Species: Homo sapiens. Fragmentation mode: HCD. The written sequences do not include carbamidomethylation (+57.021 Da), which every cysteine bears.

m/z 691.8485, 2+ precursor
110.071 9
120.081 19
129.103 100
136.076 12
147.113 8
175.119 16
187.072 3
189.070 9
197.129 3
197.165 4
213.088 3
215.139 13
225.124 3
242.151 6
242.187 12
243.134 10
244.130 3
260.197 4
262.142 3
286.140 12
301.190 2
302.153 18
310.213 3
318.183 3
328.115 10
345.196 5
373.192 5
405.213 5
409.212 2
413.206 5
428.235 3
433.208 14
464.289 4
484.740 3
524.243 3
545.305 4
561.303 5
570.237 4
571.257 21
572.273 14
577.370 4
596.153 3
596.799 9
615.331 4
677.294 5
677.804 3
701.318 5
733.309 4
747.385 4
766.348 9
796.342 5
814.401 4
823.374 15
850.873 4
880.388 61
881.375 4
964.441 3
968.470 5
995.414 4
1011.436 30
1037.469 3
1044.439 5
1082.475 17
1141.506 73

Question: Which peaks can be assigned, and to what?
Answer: 147.11 [y(1)]; 262.14 [y(2)]; 409.21 [y(3)]; 572.27 [y(4)]; 701.32 [y(5)]; 814.40 [y(6)]; 1141.51 [y(9)]; 571.26 [y(9)^2+]; 242.19 [b(2)]; 129.10 [y(1)-H2O]; 244.13 [y(2)-H2O]; 328.12 [internal PDD]; 733.31 [internal PDDIQ(deam)Y]; 120.08 [imm F]; 136.08 [imm Y]

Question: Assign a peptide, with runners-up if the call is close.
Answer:
- LKPDDIQ(deam)YFDK - 0.99